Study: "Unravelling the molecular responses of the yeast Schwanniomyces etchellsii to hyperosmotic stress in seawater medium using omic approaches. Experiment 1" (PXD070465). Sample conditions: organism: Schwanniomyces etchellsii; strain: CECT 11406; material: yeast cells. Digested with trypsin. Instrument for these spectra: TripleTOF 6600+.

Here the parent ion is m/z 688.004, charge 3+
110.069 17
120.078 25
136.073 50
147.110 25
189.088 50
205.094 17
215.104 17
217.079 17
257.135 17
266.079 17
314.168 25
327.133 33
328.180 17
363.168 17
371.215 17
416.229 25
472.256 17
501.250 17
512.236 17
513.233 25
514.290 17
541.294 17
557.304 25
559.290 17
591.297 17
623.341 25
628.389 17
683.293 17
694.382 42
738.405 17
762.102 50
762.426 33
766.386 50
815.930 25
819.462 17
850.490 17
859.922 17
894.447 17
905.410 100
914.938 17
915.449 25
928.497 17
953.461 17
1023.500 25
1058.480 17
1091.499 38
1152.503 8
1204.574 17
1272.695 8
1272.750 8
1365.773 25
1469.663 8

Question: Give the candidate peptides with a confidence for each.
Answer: DTQSVVDIIWC[+57.0215]SVSTHSK (99%)

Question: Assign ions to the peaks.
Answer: 110.069 is imm(H), 147.110 is y1, 189.088 is a2, 217.079 is b2, 327.133 is b3-H2O, 472.256 is y4, 513.233 is b5-H2O, 559.290 is y5, 766.386 is y13++, 815.930 is y14++, 905.410 is y8, 914.938 is b16++, 1091.499 is y9, 1204.574 is y10

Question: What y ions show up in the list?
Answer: y1, y4, y5, y8, y9, y10, y13 and y14.

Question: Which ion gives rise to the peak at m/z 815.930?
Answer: Ion y14++ is the peak at m/z 815.930: the last 14 residues (VVDIIWCSVSTHSK), charge 2+.

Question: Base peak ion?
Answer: m/z 905.410 is labelled y8, which refers to the last 8 residues (CSVSTHSK), charge 1+.

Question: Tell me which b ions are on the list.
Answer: b2 and b16.